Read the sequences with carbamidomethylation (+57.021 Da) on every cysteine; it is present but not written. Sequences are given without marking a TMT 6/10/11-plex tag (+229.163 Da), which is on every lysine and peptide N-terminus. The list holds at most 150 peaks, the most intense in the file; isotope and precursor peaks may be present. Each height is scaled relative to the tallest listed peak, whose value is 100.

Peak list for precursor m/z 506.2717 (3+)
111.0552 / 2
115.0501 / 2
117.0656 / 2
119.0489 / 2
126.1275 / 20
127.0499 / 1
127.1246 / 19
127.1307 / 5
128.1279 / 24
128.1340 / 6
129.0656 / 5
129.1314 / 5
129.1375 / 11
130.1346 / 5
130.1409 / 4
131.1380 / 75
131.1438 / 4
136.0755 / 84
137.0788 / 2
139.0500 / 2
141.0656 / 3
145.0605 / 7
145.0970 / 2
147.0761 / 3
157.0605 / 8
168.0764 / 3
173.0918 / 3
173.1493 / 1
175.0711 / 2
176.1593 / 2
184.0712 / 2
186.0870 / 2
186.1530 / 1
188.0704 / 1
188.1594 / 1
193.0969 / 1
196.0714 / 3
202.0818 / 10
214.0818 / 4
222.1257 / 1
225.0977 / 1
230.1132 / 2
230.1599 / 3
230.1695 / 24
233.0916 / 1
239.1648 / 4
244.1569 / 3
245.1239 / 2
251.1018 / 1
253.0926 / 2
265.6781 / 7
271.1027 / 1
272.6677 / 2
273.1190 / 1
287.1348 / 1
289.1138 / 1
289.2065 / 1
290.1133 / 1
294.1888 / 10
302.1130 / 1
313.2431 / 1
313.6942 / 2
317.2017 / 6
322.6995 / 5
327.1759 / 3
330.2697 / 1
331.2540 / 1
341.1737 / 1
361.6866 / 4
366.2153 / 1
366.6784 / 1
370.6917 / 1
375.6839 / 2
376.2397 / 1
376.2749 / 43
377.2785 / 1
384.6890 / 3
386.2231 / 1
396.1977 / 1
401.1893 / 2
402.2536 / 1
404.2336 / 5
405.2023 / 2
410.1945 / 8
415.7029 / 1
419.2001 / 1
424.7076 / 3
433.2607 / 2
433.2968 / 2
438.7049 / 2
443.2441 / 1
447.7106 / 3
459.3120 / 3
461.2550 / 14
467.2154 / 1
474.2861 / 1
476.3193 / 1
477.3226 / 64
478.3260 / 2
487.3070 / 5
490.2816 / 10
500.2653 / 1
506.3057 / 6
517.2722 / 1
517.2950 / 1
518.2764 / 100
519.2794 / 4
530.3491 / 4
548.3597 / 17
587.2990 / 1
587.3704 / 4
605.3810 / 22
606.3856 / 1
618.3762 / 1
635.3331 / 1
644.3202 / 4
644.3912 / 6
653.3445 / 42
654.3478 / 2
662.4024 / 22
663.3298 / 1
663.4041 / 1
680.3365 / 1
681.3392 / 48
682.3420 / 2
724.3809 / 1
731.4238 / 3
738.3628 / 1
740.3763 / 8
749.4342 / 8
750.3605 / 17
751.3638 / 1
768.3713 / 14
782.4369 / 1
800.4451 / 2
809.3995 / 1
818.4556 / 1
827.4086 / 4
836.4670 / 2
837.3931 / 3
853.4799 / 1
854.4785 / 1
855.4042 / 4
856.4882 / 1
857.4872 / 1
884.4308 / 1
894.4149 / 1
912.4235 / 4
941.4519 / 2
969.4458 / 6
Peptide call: SSGGYSSGGATK
Confidence: very strong, 99%
Mods: only the fixed ones | Backbone bonds with an ion: 11 of 11 | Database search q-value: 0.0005 | Observed mass: 1515.793 Da | Residues the ladder does not order: none
Annotation: {"376.2749": "y1", "477.3226": "y2", "239.1648": "y2^2+", "548.3597": "y3", "605.3810": "y4", "662.4024": "y5", "749.4342": "y6", "836.4670": "y7", "500.2653": "y8^2+", "317.2017": "b1", "404.2336": "b2", "461.2550": "b3", "518.2764": "b4", "681.3392": "b5", "768.3713": "b6", "855.4042": "b7", "912.4235": "b8", "969.4458": "b9", "459.3120": "y2-18", "230.1599": "y2-18^2+", "530.3491": "y3-18", "265.6781": "y3-18^2+", "587.3704": "y4-18", "294.1888": "y4-18^2+", "644.3912": "y5-18", "322.6995": "y5-18^2+", "731.4238": "y6-18", "366.2153": "y6-18^2+", "818.4556": "y7-18", "386.2231": "b2-18", "443.2441": "b3-18", "663.3298": "b5-18", "750.3605": "b6-18", "837.3931": "b7-18", "894.4149": "b8-18", "289.2065": "a1", "376.2397": "a2", "433.2607": "a3", "490.2816": "a4", "653.3445": "a5", "740.3763": "a6", "827.4086": "a7", "884.4308": "a8", "941.4519": "a9", "115.0501": "int. GG", "117.0656": "int. SG-28", "127.0499": "int. SG-18", "129.0656": "int. GA", "145.0605": "int. SG", "145.0970": "int. AT-28", "147.0761": "int. SS-28", "157.0605": "int. SS-18", "173.0918": "int. AT", "175.0711": "int. SS", "184.0712": "int. SGG-18", "186.0870": "int. GGA", "202.0818": "int. SGG", "230.1132": "int. GAT", "233.0916": "int. YS-18", "251.1018": "int. YS", "273.1190": "int. SGGA", "287.1348": "int. GGAT", "289.1138": "int. SSGG", "136.0755": "immonium Y", "230.1695": "tag ion", "126.1275": "reporter ion", "127.1246": "reporter ion", "127.1307": "reporter ion", "128.1279": "reporter ion", "128.1340": "reporter ion", "129.1314": "reporter ion", "129.1375": "reporter ion", "130.1346": "reporter ion", "130.1409": "reporter ion", "131.1380": "reporter ion", "131.1438": "reporter ion", "137.0788": "immonium Y isotope", "377.2785": "y1 isotope", "478.3260": "y2 isotope", "519.2794": "b4 isotope", "606.3856": "y4 isotope", "654.3478": "a5 isotope", "663.4041": "y5 isotope", "682.3420": "b5 isotope", "751.3638": "b6-18 isotope"}

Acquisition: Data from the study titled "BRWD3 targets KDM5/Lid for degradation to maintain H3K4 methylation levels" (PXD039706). Species: Drosophila melanogaster. Experimental condition: material: embryos; time: 18-24 h after egg laying; extract: anti-HA immunoprecipitation; mixed conditions: BRWD3-HA IP and Oregon-R control IP, 3 replicates each. The digest was prepared with trypsin. Mass spectrometer Orbitrap Fusion, fragmentation HCD.